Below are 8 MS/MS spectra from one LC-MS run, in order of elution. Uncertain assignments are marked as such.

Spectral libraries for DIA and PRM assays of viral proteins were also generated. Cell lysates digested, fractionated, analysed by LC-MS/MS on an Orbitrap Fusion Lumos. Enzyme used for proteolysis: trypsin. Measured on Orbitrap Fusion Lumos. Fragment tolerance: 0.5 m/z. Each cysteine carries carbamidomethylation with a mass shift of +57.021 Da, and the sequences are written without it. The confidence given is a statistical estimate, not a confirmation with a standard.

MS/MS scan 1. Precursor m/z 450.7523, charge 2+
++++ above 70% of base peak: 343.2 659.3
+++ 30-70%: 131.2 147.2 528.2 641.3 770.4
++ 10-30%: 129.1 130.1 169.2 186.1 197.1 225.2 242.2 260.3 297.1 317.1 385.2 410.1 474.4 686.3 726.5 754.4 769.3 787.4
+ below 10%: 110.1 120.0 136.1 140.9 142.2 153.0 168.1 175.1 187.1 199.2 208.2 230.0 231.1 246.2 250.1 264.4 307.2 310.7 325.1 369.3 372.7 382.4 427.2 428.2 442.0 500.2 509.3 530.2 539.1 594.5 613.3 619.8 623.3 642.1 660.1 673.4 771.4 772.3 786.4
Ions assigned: y1-H2O = 129.1, y1 = 147.2, b2-NH3 = 225.2, b2 = 242.2, y2 = 246.2, y3 = 343.2, b4-NH3 = 410.1, b4 = 427.2, y4 = 474.4, y6 = 659.3, y6 iso1 = 660.1, b7 = 754.4, y7-NH3 = 770.4, y7-NH3 iso1 = 771.4, y7 = 787.4
Interpretation: LQGQMPVK
Estimated confidence: 95%
Could also be: none found

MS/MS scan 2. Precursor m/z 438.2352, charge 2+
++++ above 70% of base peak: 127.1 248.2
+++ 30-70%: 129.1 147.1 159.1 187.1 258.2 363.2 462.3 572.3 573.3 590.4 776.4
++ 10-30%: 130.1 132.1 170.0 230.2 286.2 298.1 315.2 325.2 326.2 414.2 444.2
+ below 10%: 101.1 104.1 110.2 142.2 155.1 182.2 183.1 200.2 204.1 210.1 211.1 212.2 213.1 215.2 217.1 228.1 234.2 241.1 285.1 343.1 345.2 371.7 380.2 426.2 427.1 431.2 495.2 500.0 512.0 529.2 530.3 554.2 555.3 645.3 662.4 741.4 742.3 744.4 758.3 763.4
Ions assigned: y1-H2O = 129.1, y1 = 147.1, immonium W = 159.1, y2-H2O = 230.2, y2 = 248.2, a2 = 258.2, b2 = 286.2, y3-H2O = 345.2, y3 = 363.2, b3 = 414.2, y4-H2O = 444.2, y4 = 462.3, y5 = 590.4, y6 = 776.4
Interpretation: VWQVDTK
Estimated confidence: 98%
Could also be: none found

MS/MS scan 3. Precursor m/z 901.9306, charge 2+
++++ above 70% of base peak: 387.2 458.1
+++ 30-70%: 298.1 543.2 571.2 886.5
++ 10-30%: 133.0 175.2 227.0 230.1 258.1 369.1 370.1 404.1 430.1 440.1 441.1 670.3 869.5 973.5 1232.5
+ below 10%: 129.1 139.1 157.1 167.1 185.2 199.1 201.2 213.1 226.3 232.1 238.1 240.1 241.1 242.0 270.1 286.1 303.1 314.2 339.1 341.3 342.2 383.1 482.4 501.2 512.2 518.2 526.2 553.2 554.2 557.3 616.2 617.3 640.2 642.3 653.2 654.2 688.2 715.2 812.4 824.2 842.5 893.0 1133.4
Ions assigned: a1 = 133.0, y1-H2O = 157.1, y1 = 175.2, a2 = 230.1, b2-H2O = 240.1, b2 = 258.1, y2-NH3 = 286.1, y2 = 303.1, b3-H2O = 369.1, b3-NH3 = 370.1, b3 = 387.2, y3 = 404.1, a4 = 430.1, b4-H2O = 440.1, b4-NH3 = 441.1, b4 = 458.1, y4-NH3 = 501.2, y4 = 518.2, a5 = 543.2, b5-H2O = 553.2, b5 = 571.2, y5 = 617.3, a6 = 642.3, b6 = 670.3, y6 = 688.2, b7-H2O = 812.4, y8-NH3 = 869.5, y8 = 886.5, precursor-H2O 2+ = 893.0, y9 = 973.5, y10 = 1133.4, y11 = 1232.5
Interpretation: CPEAIVCSPTAVNTQR
Estimated confidence: 99%
Could also be: none found

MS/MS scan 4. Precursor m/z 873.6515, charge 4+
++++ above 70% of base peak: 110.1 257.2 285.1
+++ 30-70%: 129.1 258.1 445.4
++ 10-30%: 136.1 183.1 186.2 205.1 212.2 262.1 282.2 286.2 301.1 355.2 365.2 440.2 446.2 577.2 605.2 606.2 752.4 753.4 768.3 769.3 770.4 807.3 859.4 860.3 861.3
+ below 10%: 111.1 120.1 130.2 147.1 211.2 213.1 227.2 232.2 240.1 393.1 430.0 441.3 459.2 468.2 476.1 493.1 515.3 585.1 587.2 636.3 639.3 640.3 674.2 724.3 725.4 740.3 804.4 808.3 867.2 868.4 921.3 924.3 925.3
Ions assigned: -
Interpretation: no reliable match

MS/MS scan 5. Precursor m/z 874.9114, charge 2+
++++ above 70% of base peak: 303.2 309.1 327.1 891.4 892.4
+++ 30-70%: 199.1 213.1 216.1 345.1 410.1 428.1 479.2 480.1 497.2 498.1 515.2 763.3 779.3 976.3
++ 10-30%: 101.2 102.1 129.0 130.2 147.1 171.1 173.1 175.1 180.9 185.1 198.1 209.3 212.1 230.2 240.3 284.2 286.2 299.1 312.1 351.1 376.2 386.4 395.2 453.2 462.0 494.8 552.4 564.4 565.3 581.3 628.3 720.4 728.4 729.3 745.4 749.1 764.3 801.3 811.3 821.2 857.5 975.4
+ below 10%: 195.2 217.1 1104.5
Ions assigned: y1-H2O = 129.0, y1 = 147.1, b2-H2O = 199.1, y2-NH3 = 286.2, y2 = 303.2, b3-H2O = 327.1, b3 = 345.1, b4-H2O = 428.1, b5-H2O = 515.2, y8 2+ = 552.4, y4 = 581.3, b6-H2O = 628.3, y5 = 728.4, y6 = 891.4
Interpretation: ESQTSIPDYFYDRK
Estimated confidence: 99%
Could also be: none found

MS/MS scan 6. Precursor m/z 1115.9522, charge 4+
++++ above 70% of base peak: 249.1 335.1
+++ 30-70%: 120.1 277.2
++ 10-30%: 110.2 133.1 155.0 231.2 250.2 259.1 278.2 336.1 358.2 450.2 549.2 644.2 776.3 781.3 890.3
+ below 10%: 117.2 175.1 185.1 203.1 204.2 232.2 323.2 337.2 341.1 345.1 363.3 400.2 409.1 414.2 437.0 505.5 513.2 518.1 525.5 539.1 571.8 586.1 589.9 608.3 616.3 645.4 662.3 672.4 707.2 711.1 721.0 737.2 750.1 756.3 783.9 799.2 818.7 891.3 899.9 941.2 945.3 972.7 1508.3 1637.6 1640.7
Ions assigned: immonium H = 110.2, immonium F = 120.1, y1 = 175.1, a2 = 249.1, b2-H2O = 259.1, b2 = 277.2, y2 = 335.1, b3-H2O = 358.2, y3 = 450.2, b4-H2O = 518.1, y4 = 549.2, y5-H2O = 644.2, y5 = 662.3, y6 = 776.3, y7 = 890.3, y7 iso1 = 891.3, y14 = 1637.6
Interpretation: EFVCSDEEEGHQSFMAPSCSVLHCPAACTCSNNIVDCR
Estimated confidence: 90%
Could also be: none found

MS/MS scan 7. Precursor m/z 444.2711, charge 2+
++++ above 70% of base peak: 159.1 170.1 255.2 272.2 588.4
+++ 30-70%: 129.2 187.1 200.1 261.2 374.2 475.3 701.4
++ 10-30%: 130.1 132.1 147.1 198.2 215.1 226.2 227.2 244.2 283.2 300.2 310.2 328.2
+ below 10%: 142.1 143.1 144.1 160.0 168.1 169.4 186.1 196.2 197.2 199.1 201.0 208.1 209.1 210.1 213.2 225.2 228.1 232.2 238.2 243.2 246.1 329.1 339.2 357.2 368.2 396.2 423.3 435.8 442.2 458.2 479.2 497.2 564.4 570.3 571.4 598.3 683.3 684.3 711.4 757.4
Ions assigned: y1-H2O = 129.2, y1 = 147.1, y4 2+ = 238.2, y2-H2O = 243.2, y2-NH3 = 244.2, y2 = 261.2, a2 = 272.2, b2-NH3 = 283.2, b2 = 300.2, y3-NH3 = 357.2, y3 = 374.2, y4-NH3 = 458.2, y4 = 475.3, y5-H2O = 570.3, y5 = 588.4, y6 = 701.4
Interpretation: WLITLNK
Estimated confidence: 95%
Could also be: none found

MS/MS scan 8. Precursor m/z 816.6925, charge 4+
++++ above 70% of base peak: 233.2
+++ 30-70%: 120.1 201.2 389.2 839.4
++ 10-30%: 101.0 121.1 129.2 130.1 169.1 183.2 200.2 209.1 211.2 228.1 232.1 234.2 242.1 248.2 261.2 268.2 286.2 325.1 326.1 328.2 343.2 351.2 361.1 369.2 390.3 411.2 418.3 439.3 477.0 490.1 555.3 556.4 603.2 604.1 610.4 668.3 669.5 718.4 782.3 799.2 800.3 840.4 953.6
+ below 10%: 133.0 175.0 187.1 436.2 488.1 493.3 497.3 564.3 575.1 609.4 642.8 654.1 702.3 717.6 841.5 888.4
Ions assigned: immonium F = 120.1, y1-H2O = 129.2, a2 = 233.2, y2 = 248.2, b2 = 261.2, b3 = 389.2, y4 = 418.3, b4 = 488.1, y5 = 555.3, y5 iso1 = 556.4, b5 = 603.2, y6 = 668.3, y14 2+ = 717.6, y7 = 782.3, y8 = 839.4, y17 2+ = 888.4
Interpretation: FIQVDICAEELGNNVKPAVTLLGNIHAVTK
Estimated confidence: 90%
Could also be: none found